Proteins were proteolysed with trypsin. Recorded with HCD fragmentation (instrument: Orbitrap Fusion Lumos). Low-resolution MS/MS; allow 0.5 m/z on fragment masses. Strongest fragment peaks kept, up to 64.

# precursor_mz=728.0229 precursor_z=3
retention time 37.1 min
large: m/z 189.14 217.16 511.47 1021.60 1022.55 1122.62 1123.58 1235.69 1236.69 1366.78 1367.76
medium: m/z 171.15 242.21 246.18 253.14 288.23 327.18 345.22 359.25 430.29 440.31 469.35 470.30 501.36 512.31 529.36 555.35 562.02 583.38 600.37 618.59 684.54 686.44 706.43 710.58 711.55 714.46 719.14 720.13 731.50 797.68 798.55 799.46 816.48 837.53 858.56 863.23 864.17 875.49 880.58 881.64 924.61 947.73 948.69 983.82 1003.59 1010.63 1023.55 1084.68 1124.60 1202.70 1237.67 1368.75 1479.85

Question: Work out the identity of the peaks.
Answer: y4++ (246.18); y6+ +NT (706.43); y7+ +M (837.53); y8+ +S (924.61); y9+ +P (1021.60); y9++ (511.47); y10+ +T (1122.62); y10++ (562.02); y11+ +L (1235.69); y11++ (618.59); y12+ +M (1366.78); y13+ +L (1479.85); y14++ +N (797.68); y15++ +M (863.23); y18++ +AGL (983.82); b2+ +SE (217.16); b3+ +A (288.23); b4+ +G (345.22); b8+ (816.48); y9-H2O+ (1003.59); y13-H2O++ (731.50); b4-H2O+ (327.18); b5-H2O+ (440.31); b7-NH3+ (686.44); a2+ (189.14); a5+ (430.29); y9+ isotope (1022.55); y10+ isotope (1123.58); y11+ isotope (1236.69); y12+ isotope (1367.76)

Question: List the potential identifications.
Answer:
1) SEAGLMNLMLTPSMNTSEKK, 0.99

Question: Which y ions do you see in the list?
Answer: y4, y6, y7, y8, y9, y10, y11, y12, y13, y14, y15 and y18.

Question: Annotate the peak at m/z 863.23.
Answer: Peak at m/z 863.23, assigned y15++: the last 15 residues (MNLMLTPSMNTSEKK), charge 2+.